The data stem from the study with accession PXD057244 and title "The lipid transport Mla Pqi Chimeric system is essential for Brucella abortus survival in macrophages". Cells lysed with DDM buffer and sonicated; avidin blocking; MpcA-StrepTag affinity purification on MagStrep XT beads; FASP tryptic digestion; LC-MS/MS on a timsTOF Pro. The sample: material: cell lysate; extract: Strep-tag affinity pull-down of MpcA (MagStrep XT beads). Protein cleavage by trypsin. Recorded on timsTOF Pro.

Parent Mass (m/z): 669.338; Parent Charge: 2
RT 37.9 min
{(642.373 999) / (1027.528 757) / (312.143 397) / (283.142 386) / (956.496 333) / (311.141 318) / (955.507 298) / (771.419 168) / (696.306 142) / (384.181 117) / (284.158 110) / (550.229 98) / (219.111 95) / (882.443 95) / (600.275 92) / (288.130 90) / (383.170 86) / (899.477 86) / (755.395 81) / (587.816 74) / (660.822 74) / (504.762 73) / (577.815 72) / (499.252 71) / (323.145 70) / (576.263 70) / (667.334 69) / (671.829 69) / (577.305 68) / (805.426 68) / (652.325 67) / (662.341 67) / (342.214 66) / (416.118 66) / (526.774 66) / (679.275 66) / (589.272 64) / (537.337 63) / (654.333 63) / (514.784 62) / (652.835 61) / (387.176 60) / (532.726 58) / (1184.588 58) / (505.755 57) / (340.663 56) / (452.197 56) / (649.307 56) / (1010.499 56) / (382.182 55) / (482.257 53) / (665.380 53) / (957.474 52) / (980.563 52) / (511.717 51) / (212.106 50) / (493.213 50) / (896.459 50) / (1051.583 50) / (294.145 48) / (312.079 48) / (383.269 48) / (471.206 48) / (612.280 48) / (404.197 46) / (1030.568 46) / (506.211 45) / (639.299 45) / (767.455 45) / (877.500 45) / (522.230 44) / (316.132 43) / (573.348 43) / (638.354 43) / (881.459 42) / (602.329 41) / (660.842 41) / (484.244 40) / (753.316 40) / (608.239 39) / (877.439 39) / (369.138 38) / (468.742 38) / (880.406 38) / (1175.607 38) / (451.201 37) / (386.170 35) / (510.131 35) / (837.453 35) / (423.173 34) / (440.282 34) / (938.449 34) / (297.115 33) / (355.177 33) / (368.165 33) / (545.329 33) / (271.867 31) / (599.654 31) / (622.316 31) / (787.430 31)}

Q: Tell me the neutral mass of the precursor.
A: The m/z less the proton mass (1.00728), all multiplied by 2, is 1336.661 Da.

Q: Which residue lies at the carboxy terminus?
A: Arginine, i.e. R.

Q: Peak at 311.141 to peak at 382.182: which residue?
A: The distance between the peaks is 71.041, which fits the residue mass of alanine (A), 71.037.

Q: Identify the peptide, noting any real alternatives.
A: YFAGQEPWALR
How sure: very strong
Next best: nothing close

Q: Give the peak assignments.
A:
- y4, 545.329
- y5, 642.373
- y6, 771.419
- y7, 899.477
- y8, 956.496
- y9, 1027.528
- y10++, 587.816
- b2, 311.141
- b3, 382.182
- b6, 696.306
- y3-NH3, 342.214
- y7-H2O, 881.459
- y7-NH3, 882.443
- y9-NH3, 1010.499
- y9-NH3++, 505.755
- b5-NH3, 550.229
- b6-NH3, 679.275
- a2, 283.142
- p-NH3++, 660.822
- internal-PWA, 355.177
- internal-AGQE, 386.170
- internal-FAGQ, 404.197

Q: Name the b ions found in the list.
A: b2, b3 and b6.